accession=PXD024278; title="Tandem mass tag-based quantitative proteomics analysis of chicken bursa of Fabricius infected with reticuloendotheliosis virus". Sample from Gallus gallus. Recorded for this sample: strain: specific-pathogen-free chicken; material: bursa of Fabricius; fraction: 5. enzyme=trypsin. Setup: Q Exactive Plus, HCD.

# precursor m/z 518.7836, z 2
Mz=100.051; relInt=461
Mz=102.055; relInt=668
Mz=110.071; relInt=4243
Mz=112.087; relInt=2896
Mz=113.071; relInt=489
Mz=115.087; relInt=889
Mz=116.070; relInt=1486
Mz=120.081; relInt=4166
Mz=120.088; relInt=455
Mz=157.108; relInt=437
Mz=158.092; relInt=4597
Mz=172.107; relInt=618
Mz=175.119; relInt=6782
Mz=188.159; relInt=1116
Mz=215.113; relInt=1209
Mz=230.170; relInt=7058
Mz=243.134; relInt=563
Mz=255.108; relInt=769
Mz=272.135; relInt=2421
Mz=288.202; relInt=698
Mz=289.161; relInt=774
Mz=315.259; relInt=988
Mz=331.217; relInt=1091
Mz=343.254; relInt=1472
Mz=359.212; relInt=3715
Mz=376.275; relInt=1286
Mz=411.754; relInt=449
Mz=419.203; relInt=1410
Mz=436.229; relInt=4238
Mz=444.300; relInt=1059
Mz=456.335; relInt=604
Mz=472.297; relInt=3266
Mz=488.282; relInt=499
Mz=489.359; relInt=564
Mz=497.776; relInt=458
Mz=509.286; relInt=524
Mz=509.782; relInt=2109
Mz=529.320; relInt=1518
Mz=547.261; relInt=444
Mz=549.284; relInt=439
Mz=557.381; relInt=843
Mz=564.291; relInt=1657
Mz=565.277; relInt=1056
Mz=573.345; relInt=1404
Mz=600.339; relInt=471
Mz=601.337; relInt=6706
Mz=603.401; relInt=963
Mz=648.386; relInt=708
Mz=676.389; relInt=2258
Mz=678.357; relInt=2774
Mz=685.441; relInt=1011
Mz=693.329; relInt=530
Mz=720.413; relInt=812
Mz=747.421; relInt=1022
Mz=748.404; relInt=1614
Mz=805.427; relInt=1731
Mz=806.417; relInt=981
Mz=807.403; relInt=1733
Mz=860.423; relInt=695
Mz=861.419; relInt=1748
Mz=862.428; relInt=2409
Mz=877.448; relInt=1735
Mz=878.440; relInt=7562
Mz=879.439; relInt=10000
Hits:
1. (+229.16)-ELEFGGR	99%
Molecular formula: C43[13C]4H74N11[15N]O14
Calculated mass: 1035.5552 Da
Matched intensity: 54%
Bonds covered: 6 of 6
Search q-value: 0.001
Neutral mass: 1035.553 Da
Stretches of unproven order: none
Interpreted peaks: {"102.055": "E immonium", "112.087": "R-NH3 immonium", "120.081": "F immonium", "157.108": "y1-H2O", "158.092": "y1-NH3", "175.119": "y1", "215.113": "y2-NH3", "230.170": "whole tag", "243.134": "internal-LE", "272.135": "y3-NH3", "289.161": "y3", "331.217": "a1", "359.212": "b1", "419.203": "y4-NH3", "436.229": "y4", "444.300": "a2", "472.297": "b2", "509.782": "prec-H2O(2+)", "547.261": "y5-H2O", "565.277": "y5", "573.345": "a3", "601.337": "b3", "678.357": "y6", "720.413": "a4", "748.404": "b4", "805.427": "b5"}